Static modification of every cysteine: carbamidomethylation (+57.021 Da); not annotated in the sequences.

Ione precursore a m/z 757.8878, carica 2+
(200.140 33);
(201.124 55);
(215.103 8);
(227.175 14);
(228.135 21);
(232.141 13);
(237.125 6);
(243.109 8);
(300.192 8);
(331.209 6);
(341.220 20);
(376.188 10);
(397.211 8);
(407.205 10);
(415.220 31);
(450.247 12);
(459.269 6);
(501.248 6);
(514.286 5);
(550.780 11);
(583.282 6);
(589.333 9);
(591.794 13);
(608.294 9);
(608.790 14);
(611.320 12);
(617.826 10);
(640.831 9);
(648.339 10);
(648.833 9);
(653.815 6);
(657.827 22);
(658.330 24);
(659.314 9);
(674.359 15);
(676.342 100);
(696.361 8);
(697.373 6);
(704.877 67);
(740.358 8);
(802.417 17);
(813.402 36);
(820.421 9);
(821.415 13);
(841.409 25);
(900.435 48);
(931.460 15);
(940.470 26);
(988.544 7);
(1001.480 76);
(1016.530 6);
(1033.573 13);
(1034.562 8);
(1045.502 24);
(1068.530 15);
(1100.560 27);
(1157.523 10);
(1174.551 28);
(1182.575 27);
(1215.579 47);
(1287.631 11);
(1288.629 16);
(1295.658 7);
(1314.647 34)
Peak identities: 201.124 = b2, 215.103 = VD internal, 300.192 = b3, 397.211 = b4-18, 407.205 = y6^2+, 415.220 = b4, 450.247 = y3, 501.248 = y8^2+, 514.286 = b5, 550.780 = y9^2+, 608.294 = y10^2+, 657.827 = y11^2+, 658.330 = y5-18, 659.314 = y5-17, 676.342 = y5, 813.402 = y6, 821.415 = b8-18, 900.435 = y7, 1001.480 = y8, 1100.560 = y9, 1215.579 = y10, 1314.647 = y11
Top candidate: TVVDVTSHPEFQR - near certain, 99%
Elemental formula: C66H103N19O22; Precursor mass error: +5.6 ppm; Matched intensity: 50%; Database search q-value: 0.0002; Source protein: Phenoloxidase-activating factor 2-like (LOC113517143, A0A6J1WQ96); Position in protein: 217-229; Organism: Galleria mellonella; Measured neutral mass: 1513.761 Da
Probably mixed in: NLLENEQSQQVGR, charge 2, m/z 757.88; its peaks: 228.135 = b2, 232.141 = y2, 331.209 = y3, 341.220 = b3, 459.269 = y4, 674.359 = y6, 802.417 = y7, 841.409 = b7, 931.460 = y8, 1045.502 = y9, 1174.551 = y10, 1287.631 = y11

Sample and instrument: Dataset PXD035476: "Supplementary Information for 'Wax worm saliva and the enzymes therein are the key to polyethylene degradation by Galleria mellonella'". Origin (species): Galleria mellonella. Recorded for this sample: material: saliva; time: larva; medium: beeswax. Digestion was done with trypsin. Note that the instrument was Q Exactive HF.